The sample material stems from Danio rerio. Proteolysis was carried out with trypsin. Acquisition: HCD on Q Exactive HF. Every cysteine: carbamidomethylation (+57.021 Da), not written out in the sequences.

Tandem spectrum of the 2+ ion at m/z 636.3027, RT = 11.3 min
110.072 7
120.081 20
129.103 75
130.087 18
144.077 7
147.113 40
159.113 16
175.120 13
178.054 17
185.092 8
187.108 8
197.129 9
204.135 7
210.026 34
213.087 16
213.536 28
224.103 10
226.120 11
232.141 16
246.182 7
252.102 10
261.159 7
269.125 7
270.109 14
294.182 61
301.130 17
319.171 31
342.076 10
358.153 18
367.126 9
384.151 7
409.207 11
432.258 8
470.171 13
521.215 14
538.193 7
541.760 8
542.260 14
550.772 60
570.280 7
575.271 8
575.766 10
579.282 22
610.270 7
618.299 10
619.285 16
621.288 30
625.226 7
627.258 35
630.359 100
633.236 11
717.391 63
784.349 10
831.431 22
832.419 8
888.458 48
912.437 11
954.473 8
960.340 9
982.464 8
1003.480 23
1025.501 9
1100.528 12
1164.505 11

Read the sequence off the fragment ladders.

The neutral mass of the precursor (m/z 636.3027, 2+) is 1270.591 Da.

y fragments, read from the C-terminus, starting with one water and one proton (19.018):
y1 175.120: +156.102 = R
y2 232.141: +57.021 = G
y3 319.171: +87.030 = S
y4 432.258: +113.087 = L/I
y6 630.359: +198.101 = a gap (could be P + T, in either order)
y7 717.391: +87.032 = S
y8 831.431: +114.040 = N
y9 888.458: +57.027 = G
y10 1003.480: +115.022 = D
y11 1100.528: +97.048 = P
What is left from the last y ion to MH+: 171.07 = a gap (could be G + N, in either order)

b series | from N-terminus | start H+ (1.007):
b? 269.125: +268.118 = a gap (could be H + M, in either order)
b? 384.151: +115.026 = D

These steps get as far as <gap 171.07>PDGNS<gap 198.101>LSGR, leaving the gaps open. L = Leu or Ile.

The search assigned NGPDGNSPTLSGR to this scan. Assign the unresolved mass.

NG weighs 171.064, for the gap of 171.07.
PT weighs 198.100, for the gap of 198.101.
Whole peptide: calculated 1270.590 Da, measured 1270.591.

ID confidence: confident, 99%
Assignments: {"175.120": "y1", "232.141": "y2", "319.171": "y3", "432.258": "y4", "630.359": "y6", "717.391": "y7", "831.431": "y8", "888.458": "y9", "1003.480": "y10", "1100.528": "y11", "550.772": "y11^2+", "579.282": "y12^2+", "269.125": "b3", "384.151": "b4", "541.760": "y11-H2O^2+", "542.260": "y11-NH3^2+", "570.280": "y12-H2O^2+", "252.102": "b3-NH3", "367.126": "b4-NH3", "538.193": "b6-NH3", "625.226": "b7-NH3", "144.077": "a2", "185.092": "SP internal", "213.087": "PD internal", "270.109": "GPD internal"}